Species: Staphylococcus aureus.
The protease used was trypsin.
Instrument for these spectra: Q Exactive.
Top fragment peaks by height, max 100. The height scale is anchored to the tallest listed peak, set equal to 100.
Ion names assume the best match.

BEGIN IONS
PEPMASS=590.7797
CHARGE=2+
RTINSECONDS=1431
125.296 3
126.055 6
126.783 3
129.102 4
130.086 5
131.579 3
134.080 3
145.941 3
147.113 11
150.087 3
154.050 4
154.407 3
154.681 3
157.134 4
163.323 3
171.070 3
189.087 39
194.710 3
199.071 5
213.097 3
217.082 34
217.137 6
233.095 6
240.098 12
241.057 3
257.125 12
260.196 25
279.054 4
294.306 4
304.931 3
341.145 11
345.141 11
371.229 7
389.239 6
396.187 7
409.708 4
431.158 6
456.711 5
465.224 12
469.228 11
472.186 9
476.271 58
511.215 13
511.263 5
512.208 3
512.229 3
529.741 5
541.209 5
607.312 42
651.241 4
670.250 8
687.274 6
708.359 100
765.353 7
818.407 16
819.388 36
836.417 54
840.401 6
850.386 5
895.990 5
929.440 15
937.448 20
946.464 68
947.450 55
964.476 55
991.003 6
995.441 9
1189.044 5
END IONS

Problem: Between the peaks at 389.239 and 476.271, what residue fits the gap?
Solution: The observed gap, 87.032, agrees with the residue mass of serine (S), 87.032.

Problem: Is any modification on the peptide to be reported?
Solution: Modifications to report: none.

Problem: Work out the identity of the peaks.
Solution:
- 147.113: y1
- 260.196: y2
- 389.239: y3
- 476.271: y4
- 607.312: y5
- 708.359: y6
- 836.417: y7
- 964.476: y8
- 217.082: b2
- 345.141: b3
- 129.102: y1-18
- 130.086: y1-17
- 371.229: y3-18
- 818.407: y7-18
- 819.388: y7-17
- 409.708: y7-18(2+)
- 946.464: y8-18
- 947.450: y8-17
- 199.071: b2-18
- 687.274: b6-18
- 189.087: a2
- 233.095: int TM
- 257.125: int QQ

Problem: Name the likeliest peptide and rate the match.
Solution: SEQQTMSELK
ID confidence: confident

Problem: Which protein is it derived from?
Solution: Phenylalanine--tRNA ligase alpha subunit (pheS, P68849), residues 2 to 11 (not unique: other genes encoding it, 2).